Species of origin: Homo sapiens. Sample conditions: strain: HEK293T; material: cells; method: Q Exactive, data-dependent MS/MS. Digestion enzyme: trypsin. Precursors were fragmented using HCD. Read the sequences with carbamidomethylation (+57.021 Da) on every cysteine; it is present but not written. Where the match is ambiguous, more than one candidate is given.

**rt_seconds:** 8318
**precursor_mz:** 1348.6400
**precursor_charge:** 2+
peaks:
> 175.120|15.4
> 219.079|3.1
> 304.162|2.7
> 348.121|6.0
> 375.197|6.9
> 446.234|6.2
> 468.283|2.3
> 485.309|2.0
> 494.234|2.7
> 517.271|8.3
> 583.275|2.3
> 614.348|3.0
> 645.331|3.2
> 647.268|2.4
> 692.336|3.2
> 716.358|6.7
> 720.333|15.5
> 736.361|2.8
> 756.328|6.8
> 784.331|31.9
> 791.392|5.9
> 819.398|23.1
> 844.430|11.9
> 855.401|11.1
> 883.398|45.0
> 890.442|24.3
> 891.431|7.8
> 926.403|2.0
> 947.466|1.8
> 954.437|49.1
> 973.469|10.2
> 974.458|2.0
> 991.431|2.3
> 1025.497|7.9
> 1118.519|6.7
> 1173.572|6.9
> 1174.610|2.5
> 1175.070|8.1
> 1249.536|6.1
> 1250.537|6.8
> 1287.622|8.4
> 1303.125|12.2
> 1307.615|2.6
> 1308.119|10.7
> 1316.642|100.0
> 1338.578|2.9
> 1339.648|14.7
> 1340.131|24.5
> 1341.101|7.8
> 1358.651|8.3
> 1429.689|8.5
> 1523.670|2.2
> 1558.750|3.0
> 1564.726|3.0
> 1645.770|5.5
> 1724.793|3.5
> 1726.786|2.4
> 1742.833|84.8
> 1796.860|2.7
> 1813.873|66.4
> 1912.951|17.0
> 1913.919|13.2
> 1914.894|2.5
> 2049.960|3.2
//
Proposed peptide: M[+15.9949]AEIGEHVAPSEAANSLEQAQAAAER
Conf.: 0.99
Close rivals: none in contention
Mods: oxidation on M1
Formula: C110H178N34O43S
Monoisotopic mass: 2695.2508 Da
Precursor mass error: +5.4 ppm
Share of listed intensity explained: 72%
Species: Homo sapiens
Fragment ions: {"175.12": "y1", "219.08": "b2", "304.16": "y2", "348.12": "b3", "375.20": "y3", "446.23": "y4", "517.27": "y5", "583.28": "b6-CH4SO", "645.33": "y6", "647.27": "b6", "716.36": "y7", "720.33": "b7-CH4SO", "756.33": "a7", "784.33": "b7", "819.40": "b8-CH4SO", "844.43": "y8", "855.40": "a8", "883.40": "b8", "954.44": "b9", "973.47": "y9", "1025.50": "y20 2+", "1118.52": "y22 2+", "1173.57": "y11", "1175.07": "y23 2+", "1249.54": "b12-H2O", "1250.54": "b12-H2O M+1", "1287.62": "y12", "1338.58": "b13", "1339.65": "prec-H2O 2+", "1340.13": "prec-NH3 2+", "1358.65": "y13", "1429.69": "y14", "1523.67": "b15", "1558.75": "y15", "1645.77": "y16", "1724.79": "y17-H2O", "1742.83": "y17", "1796.86": "y18-NH3", "1813.87": "y18", "1912.95": "y19", "2049.96": "y20"}